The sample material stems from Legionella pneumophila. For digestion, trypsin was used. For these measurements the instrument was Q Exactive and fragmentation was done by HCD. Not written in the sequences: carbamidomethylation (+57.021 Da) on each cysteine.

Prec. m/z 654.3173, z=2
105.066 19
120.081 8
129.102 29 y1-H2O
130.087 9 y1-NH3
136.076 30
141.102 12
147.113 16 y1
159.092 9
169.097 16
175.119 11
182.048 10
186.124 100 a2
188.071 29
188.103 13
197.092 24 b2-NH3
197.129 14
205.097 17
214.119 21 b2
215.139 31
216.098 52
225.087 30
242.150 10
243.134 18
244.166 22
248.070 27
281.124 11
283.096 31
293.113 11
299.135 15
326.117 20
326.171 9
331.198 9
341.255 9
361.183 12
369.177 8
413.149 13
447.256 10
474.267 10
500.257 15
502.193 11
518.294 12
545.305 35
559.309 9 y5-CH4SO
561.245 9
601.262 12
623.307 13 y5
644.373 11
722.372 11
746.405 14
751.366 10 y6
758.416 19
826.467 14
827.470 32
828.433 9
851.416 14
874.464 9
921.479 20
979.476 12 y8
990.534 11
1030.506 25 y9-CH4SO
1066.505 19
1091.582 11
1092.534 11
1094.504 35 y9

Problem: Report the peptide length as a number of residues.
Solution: Number of residues: 11.

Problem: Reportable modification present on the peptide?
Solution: The answer is yes: oxidation on M8.

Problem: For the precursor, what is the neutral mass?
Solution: Neutral mass: 1306.620 Da; formula: (m/z − 1.00728) × 2.

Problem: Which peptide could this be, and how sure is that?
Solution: NVDDLQSM(ox)IEK
Certainty: 90%
Close rivals: none

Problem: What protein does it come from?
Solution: Glutamyl-tRNA reductase (hemA, Q5ZT30), residues 295 to 305.

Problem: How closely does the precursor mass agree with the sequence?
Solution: The m/z should be 654.3110 in theory, so the error is +9.6 ppm.